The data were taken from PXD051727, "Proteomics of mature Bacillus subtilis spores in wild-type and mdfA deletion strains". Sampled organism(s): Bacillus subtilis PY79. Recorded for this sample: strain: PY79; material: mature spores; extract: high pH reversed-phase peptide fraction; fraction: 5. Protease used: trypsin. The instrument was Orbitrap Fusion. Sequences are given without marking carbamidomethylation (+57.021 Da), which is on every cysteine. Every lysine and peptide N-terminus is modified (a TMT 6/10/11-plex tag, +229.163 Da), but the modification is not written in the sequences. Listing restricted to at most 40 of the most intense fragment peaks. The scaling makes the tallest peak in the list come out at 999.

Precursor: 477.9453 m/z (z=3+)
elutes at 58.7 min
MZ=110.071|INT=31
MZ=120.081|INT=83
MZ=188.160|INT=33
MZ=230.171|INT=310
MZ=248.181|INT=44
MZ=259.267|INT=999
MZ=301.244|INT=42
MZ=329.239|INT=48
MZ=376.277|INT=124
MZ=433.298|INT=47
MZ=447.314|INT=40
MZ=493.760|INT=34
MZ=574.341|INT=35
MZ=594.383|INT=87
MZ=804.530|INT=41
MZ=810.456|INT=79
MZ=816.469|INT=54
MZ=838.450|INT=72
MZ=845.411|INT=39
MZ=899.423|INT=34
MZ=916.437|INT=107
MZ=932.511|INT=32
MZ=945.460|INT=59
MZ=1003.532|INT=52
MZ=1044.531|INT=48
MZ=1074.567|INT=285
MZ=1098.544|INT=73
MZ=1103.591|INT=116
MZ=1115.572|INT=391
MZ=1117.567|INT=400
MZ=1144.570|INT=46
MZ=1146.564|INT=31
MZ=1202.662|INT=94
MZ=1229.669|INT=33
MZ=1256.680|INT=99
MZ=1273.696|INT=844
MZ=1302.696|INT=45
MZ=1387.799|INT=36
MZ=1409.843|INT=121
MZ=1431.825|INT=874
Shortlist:
* VTSGLEFAK + a sodium ion in place of a proton (+21.982 Da) (site open), tentative, 40%
Measured neutral mass: 1430.814 Da
Ions assigned: immonium F (120.08) | tag ion (230.17) | a1+ (301.24) | b1+ (329.24) | y1+ (376.28) | y2+ (447.31) | b4+ (574.34) | y3+ (594.38) | a6+ (810.46) | b6+ (838.45) | y8+ (1103.59) | prec+ (1431.83)